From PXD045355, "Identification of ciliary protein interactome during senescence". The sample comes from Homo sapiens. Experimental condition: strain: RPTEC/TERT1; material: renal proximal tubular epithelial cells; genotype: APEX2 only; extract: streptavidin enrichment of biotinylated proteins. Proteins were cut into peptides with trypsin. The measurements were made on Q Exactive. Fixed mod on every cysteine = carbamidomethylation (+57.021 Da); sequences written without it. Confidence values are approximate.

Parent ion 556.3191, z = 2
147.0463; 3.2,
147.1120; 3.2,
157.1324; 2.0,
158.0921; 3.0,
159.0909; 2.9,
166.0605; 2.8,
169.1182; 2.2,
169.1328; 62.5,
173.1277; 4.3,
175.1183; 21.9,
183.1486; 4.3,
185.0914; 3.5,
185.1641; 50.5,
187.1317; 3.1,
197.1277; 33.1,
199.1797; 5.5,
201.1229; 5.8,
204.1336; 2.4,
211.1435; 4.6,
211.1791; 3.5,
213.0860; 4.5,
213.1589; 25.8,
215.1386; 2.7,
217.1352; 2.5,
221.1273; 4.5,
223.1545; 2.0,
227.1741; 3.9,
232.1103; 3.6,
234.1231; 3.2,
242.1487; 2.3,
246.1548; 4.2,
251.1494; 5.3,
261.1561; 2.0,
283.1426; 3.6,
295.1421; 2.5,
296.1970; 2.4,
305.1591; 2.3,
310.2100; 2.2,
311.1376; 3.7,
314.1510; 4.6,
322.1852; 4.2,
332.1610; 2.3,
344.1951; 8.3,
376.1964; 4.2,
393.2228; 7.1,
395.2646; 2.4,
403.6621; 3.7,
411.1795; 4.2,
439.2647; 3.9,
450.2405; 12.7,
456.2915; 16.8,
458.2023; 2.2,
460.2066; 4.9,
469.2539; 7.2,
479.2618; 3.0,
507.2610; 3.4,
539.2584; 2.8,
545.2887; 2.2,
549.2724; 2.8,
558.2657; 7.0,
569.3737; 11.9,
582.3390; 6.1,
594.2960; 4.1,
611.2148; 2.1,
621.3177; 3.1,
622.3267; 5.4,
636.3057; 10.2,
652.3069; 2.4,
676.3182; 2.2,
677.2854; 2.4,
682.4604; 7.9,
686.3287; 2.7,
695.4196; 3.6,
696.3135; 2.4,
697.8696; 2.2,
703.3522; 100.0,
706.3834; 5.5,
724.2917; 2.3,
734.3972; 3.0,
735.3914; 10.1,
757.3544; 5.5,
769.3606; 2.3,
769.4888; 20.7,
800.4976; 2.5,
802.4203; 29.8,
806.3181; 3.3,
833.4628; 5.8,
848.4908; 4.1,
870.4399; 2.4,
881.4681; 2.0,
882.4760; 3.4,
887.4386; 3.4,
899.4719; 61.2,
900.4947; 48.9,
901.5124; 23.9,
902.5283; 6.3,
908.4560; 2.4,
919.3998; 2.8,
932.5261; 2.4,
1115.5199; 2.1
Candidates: {"VLPVFYFAR": "very high"}
PTMs: none | Formula: C57H82N12O11 | Mass error: +0.9 ppm | Share of listed intensity explained: 41% | Backbone bonds with an ion: 6 of 8 | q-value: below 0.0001 | From protein: Ubiquitin carboxyl-terminal hydrolase 19 (USP19, O94966) | Residues: 682-690 | Taxon: Homo sapiens | Observed mass: 1110.624 Da
Peaks accounted for: y1-NH3 158.0921, y1 175.1183, a2 185.1641, b2 213.1589, y2 246.1548, b3 310.2100, PVF internal 344.1951, y3-NH3 376.1964, y3 393.2228, y7^2 450.2405, FYF internal 458.2023, PVFY internal 507.2610, y4-NH3 539.2584, y5-NH3 686.3287, y5 703.3522, y6 802.4203, y7 899.4719